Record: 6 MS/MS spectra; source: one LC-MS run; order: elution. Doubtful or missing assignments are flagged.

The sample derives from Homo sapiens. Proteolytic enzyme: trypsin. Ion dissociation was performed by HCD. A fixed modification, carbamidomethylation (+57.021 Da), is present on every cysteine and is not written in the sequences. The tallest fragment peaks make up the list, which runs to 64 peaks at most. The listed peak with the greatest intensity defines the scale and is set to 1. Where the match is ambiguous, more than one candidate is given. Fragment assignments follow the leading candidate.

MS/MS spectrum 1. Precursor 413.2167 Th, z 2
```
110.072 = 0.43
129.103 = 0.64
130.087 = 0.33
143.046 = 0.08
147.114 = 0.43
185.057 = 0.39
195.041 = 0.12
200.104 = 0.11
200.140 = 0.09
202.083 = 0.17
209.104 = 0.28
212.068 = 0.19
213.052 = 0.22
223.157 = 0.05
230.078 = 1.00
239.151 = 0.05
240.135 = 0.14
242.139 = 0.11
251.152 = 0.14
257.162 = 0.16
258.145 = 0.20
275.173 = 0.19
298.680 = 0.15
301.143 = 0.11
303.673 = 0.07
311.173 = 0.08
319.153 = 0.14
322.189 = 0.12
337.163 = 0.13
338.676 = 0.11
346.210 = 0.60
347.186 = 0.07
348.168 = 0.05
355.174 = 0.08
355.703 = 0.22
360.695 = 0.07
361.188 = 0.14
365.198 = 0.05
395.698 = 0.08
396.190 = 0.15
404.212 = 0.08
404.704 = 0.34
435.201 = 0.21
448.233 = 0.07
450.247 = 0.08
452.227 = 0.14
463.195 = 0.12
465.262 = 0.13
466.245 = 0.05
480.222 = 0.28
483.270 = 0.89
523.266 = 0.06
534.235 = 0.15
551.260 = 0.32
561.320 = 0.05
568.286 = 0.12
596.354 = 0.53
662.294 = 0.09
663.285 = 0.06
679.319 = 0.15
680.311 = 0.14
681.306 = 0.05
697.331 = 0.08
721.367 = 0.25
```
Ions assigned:
| m/z | ion |
|---|---|
| 147.114 | y1 +K |
| 275.173 | y2 +Q |
| 346.210 | y3 +A |
| 483.270 | y4 +H |
| 242.139 | y4++ |
| 596.354 | y5 +L |
| 298.680 | y5++ |
| 355.703 | y6++ +N |
| 230.078 | b2 +DN |
| 480.222 | b4 +LH |
| 551.260 | b5 +A |
| 679.319 | b6 +Q |
| 129.103 | y1-H2O |
| 130.087 | y1-NH3 |
| 257.162 | y2-H2O |
| 258.145 | y2-NH3 |
| 465.262 | y4-H2O |
| 466.245 | y4-NH3 |
| 347.186 | y6-NH3++ |
| 212.068 | b2-H2O |
| 213.052 | b2-NH3 |
| 463.195 | b4-NH3 |
| 534.235 | b5-NH3 |
| 662.294 | b6-NH3 |
| 202.083 | a2 |
| 452.227 | a4 |
| 523.266 | a5 |
| 404.212 | prec-H2O++ |
| 404.704 | prec-NH3++ |
| 200.104 | internal AQ |
| 209.104 | internal HA |
| 223.157 | internal LH-CO |
| 251.152 | internal LH |
| 322.189 | internal LHA |
| 337.163 | internal HAQ |
| 365.198 | internal NLH |
| 450.247 | internal LHAQ |
| 110.072 | immonium H |
Candidate: DNLHAQK
Posterior probability: 0.99
Also possible: -
Precursor error: +5.8 ppm

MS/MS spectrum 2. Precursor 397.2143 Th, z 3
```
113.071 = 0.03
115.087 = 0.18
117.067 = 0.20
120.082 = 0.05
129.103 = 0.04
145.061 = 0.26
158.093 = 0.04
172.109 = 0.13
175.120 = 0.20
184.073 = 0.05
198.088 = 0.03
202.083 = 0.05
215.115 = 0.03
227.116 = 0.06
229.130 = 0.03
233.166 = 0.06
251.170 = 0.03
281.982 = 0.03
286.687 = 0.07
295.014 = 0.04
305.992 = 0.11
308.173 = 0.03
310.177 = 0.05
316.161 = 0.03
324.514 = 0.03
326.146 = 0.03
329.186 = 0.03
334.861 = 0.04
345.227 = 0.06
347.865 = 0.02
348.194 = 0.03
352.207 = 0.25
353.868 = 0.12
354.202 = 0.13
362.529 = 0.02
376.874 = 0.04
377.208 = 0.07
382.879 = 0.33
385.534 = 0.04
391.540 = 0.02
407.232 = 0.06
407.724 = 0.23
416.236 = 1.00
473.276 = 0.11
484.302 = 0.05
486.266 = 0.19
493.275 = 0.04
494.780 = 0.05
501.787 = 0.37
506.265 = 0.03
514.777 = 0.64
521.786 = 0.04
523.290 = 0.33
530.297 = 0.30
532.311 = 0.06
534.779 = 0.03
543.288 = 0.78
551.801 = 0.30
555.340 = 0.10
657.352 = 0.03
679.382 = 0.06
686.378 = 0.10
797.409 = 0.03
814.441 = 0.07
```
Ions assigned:
| m/z | ion |
|---|---|
| 175.120 | y1 +R |
| 345.227 | y3 +AV |
| 251.170 | y4++ +R |
| 286.687 | y5++ +A |
| 352.207 | y6++ +M |
| 416.236 | y7++ +Q |
| 494.780 | y8++ +R[+0.9840] |
| 523.290 | y9++ +G |
| 551.801 | y10++ +G |
| 145.061 | b2 +SG |
| 202.083 | b3 +G |
| 158.093 | y1-NH3 |
| 484.302 | y4-NH3 |
| 555.340 | y5-NH3 |
| 686.378 | y6-NH3 |
| 814.441 | y7-NH3 |
| 407.724 | y7-NH3++ |
| 486.266 | y8-NH3++ |
| 514.777 | y9-NH3++ |
| 543.288 | y10-NH3++ |
| 184.073 | b3-H2O |
| 117.067 | a2 |
| 391.540 | prec-NH3+++ |
| 215.115 | internal GR[+0.9840] |
Candidate: SGGR[+0.9840]QMARAVR
Posterior probability: 0.80
Also possible: SGGRQ[+0.9840]MARAVR (prob. 0.20)
Same sequence; the site is what is uncertain.

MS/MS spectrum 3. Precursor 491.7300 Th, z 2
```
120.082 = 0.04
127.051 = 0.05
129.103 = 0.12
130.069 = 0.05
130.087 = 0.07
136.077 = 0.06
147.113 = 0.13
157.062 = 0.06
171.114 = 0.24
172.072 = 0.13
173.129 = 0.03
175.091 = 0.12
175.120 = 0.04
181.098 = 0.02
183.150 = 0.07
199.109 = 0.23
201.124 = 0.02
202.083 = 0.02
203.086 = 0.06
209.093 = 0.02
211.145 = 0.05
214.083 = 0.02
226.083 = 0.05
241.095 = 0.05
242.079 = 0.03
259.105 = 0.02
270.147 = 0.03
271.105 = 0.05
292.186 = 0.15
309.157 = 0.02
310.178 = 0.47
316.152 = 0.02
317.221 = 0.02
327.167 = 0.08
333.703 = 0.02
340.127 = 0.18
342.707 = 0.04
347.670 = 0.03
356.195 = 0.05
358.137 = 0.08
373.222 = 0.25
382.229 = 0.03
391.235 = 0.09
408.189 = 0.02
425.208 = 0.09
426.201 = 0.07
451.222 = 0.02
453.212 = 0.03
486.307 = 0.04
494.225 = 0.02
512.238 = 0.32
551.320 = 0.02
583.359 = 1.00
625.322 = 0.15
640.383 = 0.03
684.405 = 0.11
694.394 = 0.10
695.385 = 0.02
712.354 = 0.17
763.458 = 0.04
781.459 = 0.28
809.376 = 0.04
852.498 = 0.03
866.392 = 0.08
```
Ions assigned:
| m/z | ion |
|---|---|
| 147.113 | y1 +K |
| 310.178 | y2 +Y |
| 425.208 | y3 +D |
| 512.238 | y4 +S |
| 625.322 | y5 +L |
| 712.354 | y6 +S |
| 157.062 | b2 +[+42.0106]-GG |
| 271.105 | b3 +N |
| 358.137 | b4 +S |
| 129.103 | y1-H2O |
| 130.087 | y1-NH3 |
| 494.225 | y4-H2O |
| 809.376 | y7-NH3 |
| 866.392 | y8-NH3 |
| 340.127 | b4-H2O |
| 453.212 | b5-H2O |
| 241.095 | internal GNS-H2O |
| 259.105 | internal GNS |
| 316.152 | internal LSD |
| 136.077 | immonium Y |
Candidate: [+42.0106]-GGNSLSDYK
Posterior probability: 0.99
Also possible: -
Precursor error: +5.2 ppm
Another precursor seems to contribute: MAPTPIPTR [z=2] - y1 175.120, b2 203.086, y3 373.222, y4 486.307, y5 583.359, y6 684.405, y7 781.459, y8 852.498

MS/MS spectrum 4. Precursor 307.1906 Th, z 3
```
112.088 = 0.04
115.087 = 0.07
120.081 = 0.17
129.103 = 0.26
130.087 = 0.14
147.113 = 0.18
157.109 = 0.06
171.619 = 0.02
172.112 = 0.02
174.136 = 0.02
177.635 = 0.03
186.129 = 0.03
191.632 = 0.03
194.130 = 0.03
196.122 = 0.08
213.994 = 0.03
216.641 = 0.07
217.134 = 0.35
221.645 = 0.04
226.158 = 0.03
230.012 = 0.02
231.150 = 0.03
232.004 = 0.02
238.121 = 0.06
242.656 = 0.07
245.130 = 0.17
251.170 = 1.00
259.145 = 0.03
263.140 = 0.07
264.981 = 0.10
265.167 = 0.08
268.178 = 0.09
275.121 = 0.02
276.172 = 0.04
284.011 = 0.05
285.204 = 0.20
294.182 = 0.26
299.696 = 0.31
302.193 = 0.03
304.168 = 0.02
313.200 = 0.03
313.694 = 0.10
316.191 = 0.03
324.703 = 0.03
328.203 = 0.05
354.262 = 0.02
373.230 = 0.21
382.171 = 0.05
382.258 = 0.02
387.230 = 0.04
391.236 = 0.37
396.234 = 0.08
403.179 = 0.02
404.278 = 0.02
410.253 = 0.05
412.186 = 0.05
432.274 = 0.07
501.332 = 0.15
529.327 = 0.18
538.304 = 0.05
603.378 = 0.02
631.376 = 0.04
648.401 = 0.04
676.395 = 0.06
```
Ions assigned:
| m/z | ion |
|---|---|
| 147.113 | y1 +K |
| 294.182 | y2 +F |
| 391.236 | y3 +P |
| 196.122 | y3++ |
| 538.304 | y4 +F |
| 285.204 | b2 +RK |
| 382.258 | b3 +P |
| 191.632 | b3++ |
| 529.327 | b4 +F |
| 265.167 | b4++ |
| 313.694 | b5++ +P |
| 387.230 | b6++ +F |
| 129.103 | y1-H2O |
| 130.087 | y1-NH3 |
| 276.172 | y2-H2O |
| 268.178 | b2-NH3 |
| 354.262 | a3 |
| 501.332 | a4 |
| 112.088 | immonium R-NH3 |
| 120.081 | immonium F |
Candidate: RKPFPFK
Posterior probability: 0.98
Also possible: -
Precursor error: +6.5 ppm

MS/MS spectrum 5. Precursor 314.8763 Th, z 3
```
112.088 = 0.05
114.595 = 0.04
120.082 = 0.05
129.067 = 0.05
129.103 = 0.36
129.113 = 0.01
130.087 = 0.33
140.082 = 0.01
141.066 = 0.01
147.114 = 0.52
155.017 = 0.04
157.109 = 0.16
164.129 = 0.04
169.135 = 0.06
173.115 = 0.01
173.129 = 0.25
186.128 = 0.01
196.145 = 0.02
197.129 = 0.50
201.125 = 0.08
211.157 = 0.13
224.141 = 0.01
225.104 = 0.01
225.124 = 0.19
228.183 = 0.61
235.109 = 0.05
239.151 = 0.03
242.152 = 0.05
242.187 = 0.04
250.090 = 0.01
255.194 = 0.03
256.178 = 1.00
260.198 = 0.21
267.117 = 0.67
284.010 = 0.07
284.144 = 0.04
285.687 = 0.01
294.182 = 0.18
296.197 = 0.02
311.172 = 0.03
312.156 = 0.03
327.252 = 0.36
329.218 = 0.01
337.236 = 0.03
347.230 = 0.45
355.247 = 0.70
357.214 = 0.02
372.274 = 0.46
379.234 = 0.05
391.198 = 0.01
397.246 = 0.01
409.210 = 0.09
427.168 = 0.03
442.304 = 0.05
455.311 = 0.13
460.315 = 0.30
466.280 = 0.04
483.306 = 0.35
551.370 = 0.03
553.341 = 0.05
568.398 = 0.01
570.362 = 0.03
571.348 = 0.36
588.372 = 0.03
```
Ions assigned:
| m/z | ion |
|---|---|
| 147.114 | y1 +K |
| 260.198 | y2 +L |
| 347.230 | y3 +S |
| 460.315 | y4 +L |
| 588.372 | y5 +Q |
| 256.178 | b2 +RV |
| 355.247 | b3 +V |
| 483.306 | b4 +Q |
| 129.103 | y1-H2O |
| 130.087 | y1-NH3 |
| 242.187 | y2-H2O |
| 329.218 | y3-H2O |
| 442.304 | y4-H2O |
| 570.362 | y5-H2O |
| 571.348 | y5-NH3 |
| 285.687 | y5-H2O++ |
| 239.151 | b2-NH3 |
| 337.236 | b3-H2O |
| 466.280 | b4-NH3 |
| 129.113 | a1 |
| 228.183 | a2 |
| 327.252 | a3 |
| 455.311 | a4 |
| 173.129 | internal LS-CO |
| 201.125 | internal LS |
| 242.152 | internal QL |
| 112.088 | immonium R-NH3 |
Candidate: RVVQLSLK
Posterior probability: 0.99
Also possible: -
Precursor error: +5.2 ppm

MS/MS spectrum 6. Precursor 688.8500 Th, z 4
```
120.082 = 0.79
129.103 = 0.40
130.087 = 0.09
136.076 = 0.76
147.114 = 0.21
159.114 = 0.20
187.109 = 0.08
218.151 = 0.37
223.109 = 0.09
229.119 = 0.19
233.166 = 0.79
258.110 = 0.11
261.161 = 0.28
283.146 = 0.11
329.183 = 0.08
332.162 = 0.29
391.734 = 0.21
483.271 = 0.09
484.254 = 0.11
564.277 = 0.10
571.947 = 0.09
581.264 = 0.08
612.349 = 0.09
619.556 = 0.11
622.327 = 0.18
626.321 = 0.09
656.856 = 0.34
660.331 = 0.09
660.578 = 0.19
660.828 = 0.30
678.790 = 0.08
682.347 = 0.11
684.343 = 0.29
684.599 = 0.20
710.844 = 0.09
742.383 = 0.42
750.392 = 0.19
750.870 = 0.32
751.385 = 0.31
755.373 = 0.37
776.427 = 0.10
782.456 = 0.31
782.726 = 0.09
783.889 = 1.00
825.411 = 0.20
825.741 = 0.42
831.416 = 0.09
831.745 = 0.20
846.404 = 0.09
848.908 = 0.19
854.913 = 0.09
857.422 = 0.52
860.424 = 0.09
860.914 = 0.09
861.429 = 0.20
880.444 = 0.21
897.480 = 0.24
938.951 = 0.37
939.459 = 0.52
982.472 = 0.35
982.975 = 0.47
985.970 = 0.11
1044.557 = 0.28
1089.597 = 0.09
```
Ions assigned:
| m/z | ion |
|---|---|
| 147.114 | y1 +K |
| 218.151 | y2 +A |
| 484.254 | y4 +HQ[+0.9840] |
| 612.349 | y5 +K |
| 782.456 | y7 +GL |
| 391.734 | y7++ |
| 897.480 | y8 +D |
| 1044.557 | y9 +F |
| 622.327 | y11++ +AQ |
| 750.870 | y14++ +GEA |
| 860.914 | y16++ +GY |
| 831.416 | y22+++ |
| 880.444 | y23+++ +F |
| 660.578 | y23++++ |
| 261.161 | b2 +LF |
| 755.373 | b13++ |
| 854.913 | b15++ +AQ |
| 985.970 | b17++ +FD |
| 129.103 | y1-H2O |
| 130.087 | y1-NH3 |
| 329.183 | y3-H2O |
| 710.844 | b12-H2O++ |
| 846.404 | b15-NH3++ |
| 233.166 | a2 |
| 684.343 | prec-H2O++++ |
| 684.599 | prec-NH3++++ |
| 258.110 | internal QE |
| 120.082 | immonium F |
| 136.076 | immonium Y |
| 660.828 | y23++++ 13C |
| 831.745 | y22+++ 13C |
Candidate: LFQEKKEEGYGEAAQFDGLKHQ[+0.9840]AK
Posterior probability: 0.99
Also possible: -
Precursor error: +7.4 ppm